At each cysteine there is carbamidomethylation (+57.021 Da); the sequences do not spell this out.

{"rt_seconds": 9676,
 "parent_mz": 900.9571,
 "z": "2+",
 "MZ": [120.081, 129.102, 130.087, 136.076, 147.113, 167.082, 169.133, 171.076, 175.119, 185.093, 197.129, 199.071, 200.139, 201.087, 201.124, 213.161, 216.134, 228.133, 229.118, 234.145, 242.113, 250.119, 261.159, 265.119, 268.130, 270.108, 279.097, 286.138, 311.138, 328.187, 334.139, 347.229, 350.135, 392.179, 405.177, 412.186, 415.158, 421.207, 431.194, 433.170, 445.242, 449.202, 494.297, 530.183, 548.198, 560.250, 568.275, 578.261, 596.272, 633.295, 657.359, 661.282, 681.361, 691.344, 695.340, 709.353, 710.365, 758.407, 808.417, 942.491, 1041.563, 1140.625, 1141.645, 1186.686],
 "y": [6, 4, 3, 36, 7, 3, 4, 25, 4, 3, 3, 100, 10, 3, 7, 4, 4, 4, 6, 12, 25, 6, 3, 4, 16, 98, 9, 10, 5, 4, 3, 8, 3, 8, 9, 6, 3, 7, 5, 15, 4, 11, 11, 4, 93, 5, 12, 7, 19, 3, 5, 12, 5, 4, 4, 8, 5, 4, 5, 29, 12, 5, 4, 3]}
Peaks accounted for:
* 120.081 = F immonium
* 129.102 = y_1-H2O
* 130.087 = y_1-NH3
* 136.076 = Y immonium
* 147.113 = y_1
* 167.082 = int PS-H2O
* 169.133 = int VP-CO
* 171.076 = a_2
* 185.093 = int PS
* 197.129 = int VP
* 199.071 = b_2
* 201.124 = int IS
* 213.161 = int LV
* 216.134 = y_2-H2O
* 229.118 = int DL
* 234.145 = y_2
* 242.113 = a_3
* 261.159 = int FI
* 265.119 = int TY
* 268.130 = int PST-H2O
* 270.108 = b_3
* 279.097 = int YD
* 286.138 = int PST
* 311.138 = int YF
* 328.187 = int DLV
* 347.229 = y_3
* 350.135 = int AYD
* 392.179 = int YDL
* 405.177 = a_4
* 412.186 = int TYF
* 415.158 = b_4-H2O
* 433.170 = b_4
* 449.202 = int PSTY
* 494.297 = y_4
* 530.183 = b_5-H2O
* 548.198 = b_5
* 596.272 = int PSTYF
* 657.359 = y_5
* 661.282 = b_6
* 709.353 = int PSTYFI
* 758.407 = y_6
* 942.491 = y_8
* 1041.563 = y_9
* 1140.625 = y_10
Match: (+26.02)-DGAYDLVVPSTYFISK
Confidence in the match: very likely, 90%
Calculated monoisotopic mass: 1799.8982 Da | Matched intensity: 87% | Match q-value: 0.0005 | From protein: Putrescine-binding periplasmic protein (potD, B4EYH9) | Location: 73-88

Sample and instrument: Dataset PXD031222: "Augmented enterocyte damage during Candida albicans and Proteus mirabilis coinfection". The study's record names Candida albicans and Proteus mirabilis HI4320. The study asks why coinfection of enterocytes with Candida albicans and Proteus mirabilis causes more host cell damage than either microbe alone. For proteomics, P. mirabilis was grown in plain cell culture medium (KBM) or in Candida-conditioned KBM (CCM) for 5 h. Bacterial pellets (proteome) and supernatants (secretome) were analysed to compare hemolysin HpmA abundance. Sample details: strain: HI4320; medium: KBM cell culture medium; treatment: none (unconditioned medium); time: 5 h. Cleaved with trypsin. Spectra were acquired on Q Exactive HF.